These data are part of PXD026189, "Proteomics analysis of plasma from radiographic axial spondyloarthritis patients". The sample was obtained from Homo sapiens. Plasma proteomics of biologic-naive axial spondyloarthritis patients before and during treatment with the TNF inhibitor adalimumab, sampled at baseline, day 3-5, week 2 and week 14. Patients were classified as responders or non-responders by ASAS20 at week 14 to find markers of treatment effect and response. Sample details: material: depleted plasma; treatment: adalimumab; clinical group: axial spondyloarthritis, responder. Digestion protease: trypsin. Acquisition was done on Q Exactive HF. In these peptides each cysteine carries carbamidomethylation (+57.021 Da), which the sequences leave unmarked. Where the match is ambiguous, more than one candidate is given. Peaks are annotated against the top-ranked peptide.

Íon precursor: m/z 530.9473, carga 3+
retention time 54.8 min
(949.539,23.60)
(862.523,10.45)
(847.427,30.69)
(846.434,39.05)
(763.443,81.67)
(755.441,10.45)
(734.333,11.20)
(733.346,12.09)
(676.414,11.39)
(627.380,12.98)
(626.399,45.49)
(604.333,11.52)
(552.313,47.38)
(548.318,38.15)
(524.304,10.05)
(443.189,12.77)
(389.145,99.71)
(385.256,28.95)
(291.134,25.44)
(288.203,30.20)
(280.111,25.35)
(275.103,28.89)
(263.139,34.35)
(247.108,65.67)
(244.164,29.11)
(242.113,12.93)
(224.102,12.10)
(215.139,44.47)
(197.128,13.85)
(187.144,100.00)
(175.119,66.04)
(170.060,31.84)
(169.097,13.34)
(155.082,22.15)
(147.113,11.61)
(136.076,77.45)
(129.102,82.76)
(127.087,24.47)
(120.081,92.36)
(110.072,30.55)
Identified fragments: 175.119 -> y1 | 288.203 -> y2 | 385.256 -> y3 | 548.318 -> y4 | 676.414 -> y5 | 763.443 -> y6 | 862.523 -> y7 | 949.539 -> y8 | 552.313 -> y10++ | 275.103 -> b2 | 389.145 -> b3 | 247.108 -> a2 | 127.087 -> internal GP-CO | 155.082 -> internal GP | 224.102 -> internal GPS-H2O | 242.113 -> internal GPS | 136.076 -> imm. Y
Proposed peptides:
- (-17.03)-QYNVGPSVSKYPLR (prob. 0.99)
Precursor mass error: -0.1 ppm; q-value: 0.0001; Protein: Fibronectin (FN1, P02751); Organism: Homo sapiens; Residues the ladder does not order: Q1-Y2, G5-P6